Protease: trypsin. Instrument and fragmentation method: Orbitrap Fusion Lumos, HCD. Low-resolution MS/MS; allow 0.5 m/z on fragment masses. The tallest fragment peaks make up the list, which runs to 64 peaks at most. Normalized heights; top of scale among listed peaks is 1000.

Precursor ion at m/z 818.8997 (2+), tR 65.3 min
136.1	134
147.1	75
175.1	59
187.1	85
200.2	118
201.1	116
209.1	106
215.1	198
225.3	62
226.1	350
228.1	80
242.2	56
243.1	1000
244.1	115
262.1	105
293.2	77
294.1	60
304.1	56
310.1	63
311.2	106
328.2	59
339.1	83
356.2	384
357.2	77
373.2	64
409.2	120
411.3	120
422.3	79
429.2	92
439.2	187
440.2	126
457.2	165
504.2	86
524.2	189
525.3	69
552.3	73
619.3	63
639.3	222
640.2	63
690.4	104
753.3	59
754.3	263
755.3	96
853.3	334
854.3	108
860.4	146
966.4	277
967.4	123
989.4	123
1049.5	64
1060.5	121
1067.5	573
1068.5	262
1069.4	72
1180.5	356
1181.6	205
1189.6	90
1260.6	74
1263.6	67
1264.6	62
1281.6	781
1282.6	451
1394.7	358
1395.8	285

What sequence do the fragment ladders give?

The precursor is at m/z 818.8997, its charge is 2+, and its neutral mass is 1635.785 Da.

In the y series, reading runs from the C-terminus and begins at water plus a proton (19.018):
y1 147.1: +128.1 = K/Q
y2 262.1: +115.0 = D
y3 409.2: +147.1 = F
y4 524.2: +115.0 = D
y5 639.3: +115.1 = D
y6 754.3: +115.0 = D
y7 853.3: +99.0 = V
y8 966.4: +113.1 = L/I
y9 1067.5: +101.1 = T
y10 1180.5: +113.0 = L/I
y11 1281.6: +101.1 = T
y12 1394.7: +113.1 = L/I
Step from the last y ion to MH+: 242.1 = possibly E + L/I, or K/Q + N

b ladder (N-terminus first), start = proton (1.007):
b2 243.1: +242.1 = possibly E + L/I, or K/Q + N
b3 356.2: +113.1 = L/I
b4 457.2: +101.0 = T

Result: [gap 242.1]LTLTLVDDDFD(K/Q), incomplete where a mass is shown. L stands for leucine or isoleucine, which have the same mass.

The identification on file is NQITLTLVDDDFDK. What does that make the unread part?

The gap of 242.1 is NQ, calculated 242.102.
Whole peptide: calculated 1635.799 Da, measured 1635.785.

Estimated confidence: fairly confident
Marked peaks:
ion	m/z
b2	243.1
y11	1281.6
y9	1067.5
y11 iso1	1282.6
b3	356.2
y12	1394.7
y10	1180.5
b2-NH3	226.1
y7	853.3
y12 iso1	1395.8
y8	966.4
y6	754.3
y9 iso1	1068.5
y5	639.3
y10 iso1	1181.6
a2	215.1
y4	524.2
b4-H2O	439.2
b4	457.2
y8 iso1	967.4
y3	409.2
y7 iso1	854.3
y2	262.1
y6 iso1	755.3
a4	429.2
b3-NH3	339.1
b3 iso1	357.2
y1	147.1
b5-H2O	552.3
y11-H2O	1263.6
y9-H2O	1049.5
y5 iso1	640.2
a3	328.2